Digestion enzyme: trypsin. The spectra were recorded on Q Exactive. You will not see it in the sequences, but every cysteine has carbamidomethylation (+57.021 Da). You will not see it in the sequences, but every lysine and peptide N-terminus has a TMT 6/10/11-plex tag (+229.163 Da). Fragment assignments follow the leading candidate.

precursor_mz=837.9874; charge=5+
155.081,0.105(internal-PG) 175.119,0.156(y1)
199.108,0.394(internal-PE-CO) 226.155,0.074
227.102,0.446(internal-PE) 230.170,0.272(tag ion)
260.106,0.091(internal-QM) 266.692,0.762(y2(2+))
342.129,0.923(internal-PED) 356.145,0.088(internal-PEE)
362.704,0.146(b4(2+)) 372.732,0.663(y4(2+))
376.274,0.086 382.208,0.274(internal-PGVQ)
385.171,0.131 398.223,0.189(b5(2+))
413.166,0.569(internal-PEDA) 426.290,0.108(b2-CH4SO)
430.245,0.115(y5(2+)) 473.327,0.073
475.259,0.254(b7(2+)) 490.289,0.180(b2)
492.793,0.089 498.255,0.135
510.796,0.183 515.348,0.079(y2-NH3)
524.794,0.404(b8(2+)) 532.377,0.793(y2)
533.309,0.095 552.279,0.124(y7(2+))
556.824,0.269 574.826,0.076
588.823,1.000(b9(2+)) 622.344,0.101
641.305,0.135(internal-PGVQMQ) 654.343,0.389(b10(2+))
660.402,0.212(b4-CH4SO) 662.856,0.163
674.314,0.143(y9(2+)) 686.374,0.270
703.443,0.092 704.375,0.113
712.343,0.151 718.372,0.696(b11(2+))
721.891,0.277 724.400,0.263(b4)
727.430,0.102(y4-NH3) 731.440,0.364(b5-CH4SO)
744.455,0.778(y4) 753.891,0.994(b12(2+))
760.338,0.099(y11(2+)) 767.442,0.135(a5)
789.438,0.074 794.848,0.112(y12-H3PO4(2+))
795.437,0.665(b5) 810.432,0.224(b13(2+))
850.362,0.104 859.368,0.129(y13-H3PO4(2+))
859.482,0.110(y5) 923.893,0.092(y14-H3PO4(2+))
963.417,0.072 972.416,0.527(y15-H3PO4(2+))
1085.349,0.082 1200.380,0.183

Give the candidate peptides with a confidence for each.
  M[+15.9949]LPHAPGVQMQAIPEDAIPEES[+79.9663]GDEDEDDPDKR (confidence 99%)

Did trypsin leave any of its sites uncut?
Missed sites: 1, after K32.

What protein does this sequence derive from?
Histone deacetylase 1 (HDAC1, Q13547), residues 372 to 404.

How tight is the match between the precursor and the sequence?
The calculated m/z is 837.9865, so the error is +1.1 ppm.